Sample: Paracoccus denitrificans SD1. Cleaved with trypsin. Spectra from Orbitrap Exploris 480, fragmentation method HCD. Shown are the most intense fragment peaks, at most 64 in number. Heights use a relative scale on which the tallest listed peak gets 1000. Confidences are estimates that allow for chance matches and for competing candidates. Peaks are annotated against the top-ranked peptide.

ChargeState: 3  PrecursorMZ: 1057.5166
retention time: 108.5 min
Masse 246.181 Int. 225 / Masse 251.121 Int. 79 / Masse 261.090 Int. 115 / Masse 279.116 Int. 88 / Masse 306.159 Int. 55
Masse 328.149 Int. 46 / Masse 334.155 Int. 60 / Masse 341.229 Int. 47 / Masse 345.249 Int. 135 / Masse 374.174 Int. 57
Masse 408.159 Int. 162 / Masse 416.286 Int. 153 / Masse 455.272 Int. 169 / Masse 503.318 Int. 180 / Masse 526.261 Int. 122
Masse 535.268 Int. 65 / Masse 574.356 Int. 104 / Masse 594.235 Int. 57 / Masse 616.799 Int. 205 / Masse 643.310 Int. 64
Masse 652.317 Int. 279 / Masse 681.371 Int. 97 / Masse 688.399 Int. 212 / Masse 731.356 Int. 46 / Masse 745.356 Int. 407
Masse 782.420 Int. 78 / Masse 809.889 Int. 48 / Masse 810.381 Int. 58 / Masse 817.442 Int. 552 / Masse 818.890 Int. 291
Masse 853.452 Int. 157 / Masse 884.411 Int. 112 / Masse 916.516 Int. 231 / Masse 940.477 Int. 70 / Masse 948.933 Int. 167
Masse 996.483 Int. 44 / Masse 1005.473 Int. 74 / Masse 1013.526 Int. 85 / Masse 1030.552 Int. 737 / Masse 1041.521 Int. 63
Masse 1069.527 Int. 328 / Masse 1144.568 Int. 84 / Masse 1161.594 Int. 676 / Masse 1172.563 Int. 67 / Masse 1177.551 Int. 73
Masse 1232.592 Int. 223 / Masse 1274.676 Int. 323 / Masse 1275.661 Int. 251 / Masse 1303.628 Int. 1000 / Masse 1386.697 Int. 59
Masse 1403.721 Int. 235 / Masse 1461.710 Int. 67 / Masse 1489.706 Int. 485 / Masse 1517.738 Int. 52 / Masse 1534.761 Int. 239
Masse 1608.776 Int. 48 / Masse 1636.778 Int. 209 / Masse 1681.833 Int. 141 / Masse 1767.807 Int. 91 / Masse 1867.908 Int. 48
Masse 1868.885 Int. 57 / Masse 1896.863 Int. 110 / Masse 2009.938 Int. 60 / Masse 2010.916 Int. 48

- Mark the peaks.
  246.181 = y2, 345.249 = y3, 416.286 = y4, 503.318 = y5, 574.356 = y6, 688.399 = y7, 817.442 = y8, 916.516 = y9, 1030.552 = y10, 1161.594 = y11, 1274.676 = y12, 1403.721 = y13, 1534.761 = y14, 1681.833 = y15, 1867.908 = y16, 341.229 = b3, 455.272 = b4, 681.371 = b6, 782.420 = b7, 853.452 = b8, 940.477 = b9, 1069.527 = b10, 535.268 = b10^2+, 1232.592 = b11, 616.799 = b11^2+, 1303.628 = b12, 652.317 = b12^2+, 1489.706 = b13, 745.356 = b13^2+, 1636.778 = b14, 818.890 = b14^2+, 1767.807 = b15, 884.411 = b15^2+, 1896.863 = b16, 948.933 = b16^2+, 2009.938 = b17, 1005.473 = b17^2+, 1177.551 = b20^2+, 1013.526 = y10-NH3, 1144.568 = y11-NH3, 1386.697 = y13-NH3, 1517.738 = y14-NH3, 526.261 = b10-H2O^2+, 643.310 = b12-H2O^2+, 809.889 = b14-H2O^2+, 810.381 = b14-NH3^2+, 1461.710 = a13, 1608.776 = a14, 251.121 = internal-FM-CO, 261.090 = internal-ME, 279.116 = internal-FM, 306.159 = internal-WF-CO, 328.149 = internal-PET, 334.155 = internal-WF, 374.174 = internal-MEL, 408.159 = internal-FME, 594.235 = internal-WFME

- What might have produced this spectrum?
  RLANPETASEYAWFMELMNVENASAVVK
Certainty: confident, 99%

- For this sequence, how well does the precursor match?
  The expected m/z is 1057.5144, making the error +2.1 ppm.